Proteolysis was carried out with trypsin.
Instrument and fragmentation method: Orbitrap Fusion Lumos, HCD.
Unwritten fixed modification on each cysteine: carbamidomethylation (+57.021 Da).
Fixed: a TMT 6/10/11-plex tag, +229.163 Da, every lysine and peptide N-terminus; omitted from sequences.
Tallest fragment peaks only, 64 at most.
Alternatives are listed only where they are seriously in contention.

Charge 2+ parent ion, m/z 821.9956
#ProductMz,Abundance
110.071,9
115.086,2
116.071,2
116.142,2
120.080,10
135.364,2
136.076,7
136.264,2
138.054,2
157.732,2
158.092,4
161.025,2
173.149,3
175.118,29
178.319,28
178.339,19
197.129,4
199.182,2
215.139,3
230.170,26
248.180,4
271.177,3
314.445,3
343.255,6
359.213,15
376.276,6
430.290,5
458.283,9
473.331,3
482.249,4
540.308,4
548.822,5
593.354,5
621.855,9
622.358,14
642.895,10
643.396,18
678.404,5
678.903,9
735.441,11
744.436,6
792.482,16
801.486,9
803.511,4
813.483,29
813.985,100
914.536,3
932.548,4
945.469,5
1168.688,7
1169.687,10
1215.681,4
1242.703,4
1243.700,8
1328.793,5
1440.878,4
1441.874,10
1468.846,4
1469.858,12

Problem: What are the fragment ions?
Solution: y1 at 175.118, y7 at 803.511, y8 at 932.548, y10++ at 593.354, y11++ at 642.895, b1 at 359.213, b2 at 458.283, b9 at 1242.703, b9++ at 621.855, b10++ at 678.404, b11 at 1468.846, y1-NH3 at 158.092, y2-NH3 at 271.177, y8-H2O at 914.536, y10-NH3 at 1168.688, a2 at 430.290, a11 at 1440.878, precursor-NH3++ at 813.483, immonium F at 120.080, whole tag at 230.170, y10-NH3 isotope at 1169.687

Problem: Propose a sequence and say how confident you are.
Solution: EVPREALAFIIR [near certain, 99%]

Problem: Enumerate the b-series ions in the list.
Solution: b1, b2, b9, b10 and b11.

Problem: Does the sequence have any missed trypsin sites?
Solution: The chain stayed uncut after R4, which makes 1.

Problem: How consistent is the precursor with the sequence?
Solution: Calc. m/z 821.9957, error -0.2 ppm.

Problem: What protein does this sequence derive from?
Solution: Pescadillo homolog (PES1, O00541), residues 337 to 348.